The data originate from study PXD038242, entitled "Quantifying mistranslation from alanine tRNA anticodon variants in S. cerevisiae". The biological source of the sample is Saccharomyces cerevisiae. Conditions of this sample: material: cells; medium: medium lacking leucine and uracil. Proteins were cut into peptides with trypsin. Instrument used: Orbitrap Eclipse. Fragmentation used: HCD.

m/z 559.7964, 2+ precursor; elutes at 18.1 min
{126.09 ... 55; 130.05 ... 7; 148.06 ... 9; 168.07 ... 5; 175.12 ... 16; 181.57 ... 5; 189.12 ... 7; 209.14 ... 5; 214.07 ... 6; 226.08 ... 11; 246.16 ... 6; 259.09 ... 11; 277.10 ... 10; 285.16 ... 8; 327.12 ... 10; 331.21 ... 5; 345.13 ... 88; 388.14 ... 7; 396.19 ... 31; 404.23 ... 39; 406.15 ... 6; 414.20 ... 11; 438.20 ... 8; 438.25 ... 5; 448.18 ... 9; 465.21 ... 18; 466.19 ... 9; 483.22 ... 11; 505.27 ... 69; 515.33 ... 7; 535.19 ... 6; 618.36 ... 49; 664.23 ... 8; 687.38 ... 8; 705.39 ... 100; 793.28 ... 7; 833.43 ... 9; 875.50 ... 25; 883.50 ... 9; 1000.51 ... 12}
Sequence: ENK[+42.0106]SLTGTAR [confident, 99%]
PTMs: acetylation on K3; Theoretical neutral mass: 1117.5728 Da; Backbone bonds with an ion: 7 of 9; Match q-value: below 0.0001; Source protein: Casein kinase I homolog HRR25 (HRR25, P29295); Location: 169-178; Organism: Saccharomyces cerevisiae; Neutral mass: 1117.578 Da; Residues the ladder does not order: E1-N2, G7-T8
Annotated peaks: 126.09 (imm. K(ac)-NH3); 175.12 (y1); 226.08 (b2-H2O); 246.16 (y2); 285.16 (internal-NK[+42.0106]); 396.19 (b3-H2O); 404.23 (y4); 414.20 (b3); 438.25 (y8(2+)); 483.22 (b4-H2O); 505.27 (y5); 618.36 (y6); 687.38 (y7-H2O); 705.39 (y7); 875.50 (y8)